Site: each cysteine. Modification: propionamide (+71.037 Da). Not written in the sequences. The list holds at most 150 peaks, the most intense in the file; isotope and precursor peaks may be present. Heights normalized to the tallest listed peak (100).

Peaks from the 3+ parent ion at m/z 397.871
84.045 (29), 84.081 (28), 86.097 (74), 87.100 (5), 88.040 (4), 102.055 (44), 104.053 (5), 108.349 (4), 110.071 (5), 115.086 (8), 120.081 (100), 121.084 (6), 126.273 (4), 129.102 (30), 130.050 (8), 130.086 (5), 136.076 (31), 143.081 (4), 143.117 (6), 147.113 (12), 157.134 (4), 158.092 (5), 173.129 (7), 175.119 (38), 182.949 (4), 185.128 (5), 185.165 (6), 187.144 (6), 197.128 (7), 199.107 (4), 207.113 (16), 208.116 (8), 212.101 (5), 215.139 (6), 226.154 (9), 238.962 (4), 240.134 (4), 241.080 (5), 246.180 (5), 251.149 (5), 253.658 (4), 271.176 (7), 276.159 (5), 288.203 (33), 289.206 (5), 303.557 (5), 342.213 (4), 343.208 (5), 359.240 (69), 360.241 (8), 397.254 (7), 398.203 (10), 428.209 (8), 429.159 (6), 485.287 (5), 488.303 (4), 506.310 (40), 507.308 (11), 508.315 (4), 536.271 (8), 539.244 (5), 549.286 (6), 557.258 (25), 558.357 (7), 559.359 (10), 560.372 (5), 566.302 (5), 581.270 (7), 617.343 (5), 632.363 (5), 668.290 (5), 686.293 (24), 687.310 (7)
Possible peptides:
- KPSDEEFALR (99%)
Modified residues: none
Matched intensity: 66%
Bond coverage: 7 of 9
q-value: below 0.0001
Protein match: Rho guanine nucleotide exchange factor 7 (ARHGEF7, F1MBM9)
Species: Bos taurus
Peak assignments: y1 175.119 | y2 288.203 | y3 359.240 | y4 506.310 | y4^2+ 253.658 | b2 226.154 | b4 428.209 | b5 557.258 | b6 686.293 | y1-NH3 158.092 | y2-NH3 271.176 | y3-NH3 342.213 | y5-H2O 617.343 | b5-H2O 539.244 | b6-H2O 668.290 | AL-CO internal 157.134 | AL internal 185.128 | PSDE internal 429.159 | immonium E-H2O 84.045 | immonium K-NH3 84.081 | immonium L/I 86.097 | immonium D 88.040 | immonium E 102.055 | immonium F 120.081 | immonium L/I isotope 87.100 | immonium F isotope 121.084 | y2 isotope 289.206 | y3 isotope 360.241 | y4 isotope 507.308 | y4 2nd isotope 508.315

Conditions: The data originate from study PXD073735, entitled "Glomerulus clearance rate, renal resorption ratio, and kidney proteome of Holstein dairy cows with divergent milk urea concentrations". Species sampled: Bos taurus. Conditions of this sample: strain: German Holstein; material: kidney cortex and medulla; medium: total mixed ration, 15% crude protein. Enzymatic digestion was performed using trypsin. The mass spectrometer was Q Exactive HF.